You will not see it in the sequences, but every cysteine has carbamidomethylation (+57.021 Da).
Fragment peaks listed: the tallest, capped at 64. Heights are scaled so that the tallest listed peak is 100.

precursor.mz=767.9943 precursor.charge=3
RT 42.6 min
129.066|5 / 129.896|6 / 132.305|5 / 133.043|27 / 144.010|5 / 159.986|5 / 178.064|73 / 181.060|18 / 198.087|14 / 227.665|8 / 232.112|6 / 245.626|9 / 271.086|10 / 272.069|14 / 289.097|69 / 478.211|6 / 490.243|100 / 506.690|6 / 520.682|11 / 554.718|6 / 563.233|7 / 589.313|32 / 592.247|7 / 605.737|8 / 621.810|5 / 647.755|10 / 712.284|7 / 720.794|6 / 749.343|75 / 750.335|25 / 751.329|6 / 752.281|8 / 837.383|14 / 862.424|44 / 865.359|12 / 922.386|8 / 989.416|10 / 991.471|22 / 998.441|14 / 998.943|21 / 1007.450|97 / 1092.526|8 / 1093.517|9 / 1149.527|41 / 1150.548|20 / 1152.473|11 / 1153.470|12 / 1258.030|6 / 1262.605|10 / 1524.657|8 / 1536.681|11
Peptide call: CQPNEHNCLGTELCVPMSR 99%
Calculated monoisotopic mass: 2300.9759 Da
Mass error: -6.4 ppm
Explained intensity: 70%
Bond coverage: 11 of 18
Source protein: Prolow-density lipoprotein receptor-related protein 1 (LRP1, Q07954)
Position in protein: 72-90
Organism: Homo sapiens
Observed mass: 2300.961 Da
Stretches of unproven order: C1-Q2, P3-E5, N7-C8, P16-R19
Peak annotations:
129.066|5 ? / 129.896|6 ? / 132.305|5 ? / 133.043|27 a1 / 144.010|5 ? / 159.986|5 ? / 178.064|73 ? / 181.060|18 ? / 198.087|14 ? / 227.665|8 ? / 232.112|6 ? / 245.626|9 y4^2+ / 271.086|10 b2-H2O / 272.069|14 b2-NH3 / 289.097|69 b2 / 478.211|6 ? / 490.243|100 y4 / 506.690|6 ? / 520.682|11 b8^2+ / 554.718|6 ? / 563.233|7 ? / 589.313|32 y5 / 592.247|7 internal-PNEHN / 605.737|8 b10^2+ / 621.810|5 ? / 647.755|10 b11-NH3^2+ / 712.284|7 b12-NH3^2+ / 720.794|6 b12^2+ / 749.343|75 y6 / 750.335|25 ? / 751.329|6 ? / 752.281|8 internal-PNEHNC / 837.383|14 y14^2+ / 862.424|44 y7 / 865.359|12 ? / 922.386|8 ? / 989.416|10 ? / 991.471|22 y8 / 998.441|14 y17-H2O^2+ / 998.943|21 y17-NH3^2+ / 1007.450|97 y17^2+ / 1092.526|8 y9 / 1093.517|9 ? / 1149.527|41 y10 / 1150.548|20 ? / 1152.473|11 ? / 1153.470|12 b9 / 1258.030|6 ? / 1262.605|10 y11 / 1524.657|8 ? / 1536.681|11 y13

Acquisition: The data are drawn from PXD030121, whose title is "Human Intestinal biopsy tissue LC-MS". Sample source (organism): Homo sapiens. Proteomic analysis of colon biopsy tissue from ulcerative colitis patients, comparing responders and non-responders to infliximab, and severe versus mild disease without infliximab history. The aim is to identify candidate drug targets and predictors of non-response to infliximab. Sample details: material: colon biopsy tissue; clinical group: severe ulcerative colitis; treatment: none (no infliximab history). Enzymatic digestion was performed using trypsin. Instrument: Orbitrap Exploris 480; fragmentation: HCD.